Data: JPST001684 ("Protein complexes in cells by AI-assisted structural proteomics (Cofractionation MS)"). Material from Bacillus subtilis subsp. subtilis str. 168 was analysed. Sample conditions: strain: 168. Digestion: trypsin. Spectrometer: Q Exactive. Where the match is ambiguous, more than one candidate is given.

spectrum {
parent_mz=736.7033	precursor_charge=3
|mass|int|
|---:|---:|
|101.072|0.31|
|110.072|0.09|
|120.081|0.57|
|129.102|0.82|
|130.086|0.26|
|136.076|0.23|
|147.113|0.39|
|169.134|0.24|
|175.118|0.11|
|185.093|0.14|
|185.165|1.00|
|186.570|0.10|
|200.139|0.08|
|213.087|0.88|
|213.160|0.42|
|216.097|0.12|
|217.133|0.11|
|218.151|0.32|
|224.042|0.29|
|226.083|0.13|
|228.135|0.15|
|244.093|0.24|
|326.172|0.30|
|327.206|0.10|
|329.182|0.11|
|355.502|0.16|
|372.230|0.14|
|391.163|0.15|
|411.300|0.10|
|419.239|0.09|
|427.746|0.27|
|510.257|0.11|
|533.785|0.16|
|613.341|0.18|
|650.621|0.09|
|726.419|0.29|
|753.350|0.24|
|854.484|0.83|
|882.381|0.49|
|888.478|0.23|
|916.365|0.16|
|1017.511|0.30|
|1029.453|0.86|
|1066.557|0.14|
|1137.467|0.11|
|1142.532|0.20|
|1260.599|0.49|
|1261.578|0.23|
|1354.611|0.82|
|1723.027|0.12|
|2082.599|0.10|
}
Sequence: KGVRGDIQPDLFENEYEAK [99%]
PTMs: none; Chemical formula: C97H150N26O33; Calculated monoisotopic mass: 2207.0859 Da; Error: +1.0 ppm; Bond coverage: 10 of 18; Stretches of unproven order: K1-D6, P9-D10, N14-E15, Y16-E17
Peak assignments: 101.072 (imm Q); 120.081 (imm F); 129.102 (y_1-H2O); 130.086 (y_1-NH3); 136.076 (imm Y); 147.113 (y_1); 185.093 (internal PD-CO); 200.139 (y_2-H2O); 213.087 (internal PD); 216.097 (internal EN-CO); 218.151 (y_2); 226.083 (internal EN-H2O); 244.093 (internal EN); 326.172 (internal PDL); 329.182 (y_3-H2O); 391.163 (internal FEN); 419.239 (b_8-NH3(2+)); 427.746 (b_8(2+)); 510.257 (y_4); 533.785 (b_10(2+)); 613.341 (b_6); 726.419 (b_7); 753.350 (y_6); 854.484 (b_8); 882.381 (y_7); 1029.453 (y_8); 1066.557 (b_10); 1142.532 (y_9); 1354.611 (y_11)